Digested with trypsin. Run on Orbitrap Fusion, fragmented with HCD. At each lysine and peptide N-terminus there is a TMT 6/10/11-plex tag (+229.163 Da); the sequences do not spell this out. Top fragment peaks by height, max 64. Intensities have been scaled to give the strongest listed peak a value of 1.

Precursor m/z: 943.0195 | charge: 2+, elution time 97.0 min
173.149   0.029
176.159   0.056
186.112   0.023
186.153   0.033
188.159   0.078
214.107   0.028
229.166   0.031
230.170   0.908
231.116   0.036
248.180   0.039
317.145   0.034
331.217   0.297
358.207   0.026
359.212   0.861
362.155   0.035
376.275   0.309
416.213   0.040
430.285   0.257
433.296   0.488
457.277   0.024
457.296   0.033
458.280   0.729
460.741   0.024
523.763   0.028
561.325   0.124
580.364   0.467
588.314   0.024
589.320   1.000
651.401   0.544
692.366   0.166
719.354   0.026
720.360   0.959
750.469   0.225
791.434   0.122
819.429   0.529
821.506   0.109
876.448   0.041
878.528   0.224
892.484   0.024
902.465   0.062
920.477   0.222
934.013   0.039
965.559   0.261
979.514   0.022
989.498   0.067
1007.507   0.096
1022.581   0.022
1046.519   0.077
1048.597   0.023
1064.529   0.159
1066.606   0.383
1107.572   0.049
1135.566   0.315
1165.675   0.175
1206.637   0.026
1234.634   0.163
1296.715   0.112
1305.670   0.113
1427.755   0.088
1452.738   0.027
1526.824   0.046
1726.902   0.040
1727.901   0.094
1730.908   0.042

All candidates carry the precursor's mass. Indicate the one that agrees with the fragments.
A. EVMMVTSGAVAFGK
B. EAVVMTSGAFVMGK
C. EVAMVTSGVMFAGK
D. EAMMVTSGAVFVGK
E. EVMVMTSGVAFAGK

A (EVMMVTSGAVAFGK). The counts of b and y ions that match are 25 for A, 5 for B, 9 for C, 5 for D and 19 for E.

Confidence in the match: 99%
Fragment ions: cleaved tag at 230.170, internal VM at 231.116, internal TSGA at 317.145, a1 at 331.217, b1 at 359.212, internal VMM at 362.155, y1 at 376.275, a2 at 430.285, y2 at 433.296, b2 at 458.280, a3 at 561.325, y3 at 580.364, b3 at 589.320, y4 at 651.401, a4 at 692.366, b4 at 720.360, y5 at 750.469, a5 at 791.434, b5 at 819.429, y6 at 821.506, y7 at 878.528, a6 at 892.484, b6-H2O at 902.465, b6 at 920.477, parent-H2O++ at 934.013, y8 at 965.559, a7 at 979.514, b7-H2O at 989.498, b7 at 1007.507, b8-H2O at 1046.519, y9-H2O at 1048.597, b8 at 1064.529, y9 at 1066.606, a9 at 1107.572, b9 at 1135.566, y10 at 1165.675, a10 at 1206.637, b10 at 1234.634, y11 at 1296.715, b11 at 1305.670, y12 at 1427.755, b12 at 1452.738, y13 at 1526.824